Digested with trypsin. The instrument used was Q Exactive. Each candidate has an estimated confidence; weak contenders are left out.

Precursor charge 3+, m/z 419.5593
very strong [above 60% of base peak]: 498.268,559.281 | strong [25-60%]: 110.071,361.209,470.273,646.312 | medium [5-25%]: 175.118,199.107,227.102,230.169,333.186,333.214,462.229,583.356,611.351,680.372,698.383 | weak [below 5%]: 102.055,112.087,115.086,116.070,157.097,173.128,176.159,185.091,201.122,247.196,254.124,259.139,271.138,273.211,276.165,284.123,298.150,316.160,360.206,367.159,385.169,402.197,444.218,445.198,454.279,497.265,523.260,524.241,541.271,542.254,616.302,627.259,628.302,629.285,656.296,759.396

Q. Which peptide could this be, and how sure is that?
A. (+229.16)-MHISPEGTR (very strong)

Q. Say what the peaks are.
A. 102.06 -> immonium E, 110.07 -> immonium H, 112.09 -> immonium R-NH3, 157.10 -> internal SP-CO, 173.13 -> internal IS-CO, 175.12 -> y1, 185.09 -> internal SP, 199.11 -> internal PE-CO, 201.12 -> internal IS, 227.10 -> internal PE, 230.17 -> whole tag, 259.14 -> y2-NH3, 271.14 -> y5-H2O 2+, 276.17 -> y2, 284.12 -> internal PEG, 316.16 -> y3-NH3, 333.19 -> y3, 333.21 -> a1, 361.21 -> b1, 385.17 -> internal PEGT, 444.22 -> y4-H2O, 445.20 -> y4-NH3, 462.23 -> y4, 470.27 -> a2, 498.27 -> b2, 541.27 -> y5-H2O, 542.25 -> y5-NH3, 559.28 -> y5, 583.36 -> a3, 611.35 -> b3, 628.30 -> y6-H2O, 629.29 -> y6-NH3, 646.31 -> y6, 680.37 -> b4-H2O, 698.38 -> b4, 759.40 -> y7

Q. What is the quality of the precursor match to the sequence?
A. With a calculated m/z of 419.5588, the error comes to +1.2 ppm.

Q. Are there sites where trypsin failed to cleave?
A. Count: 0.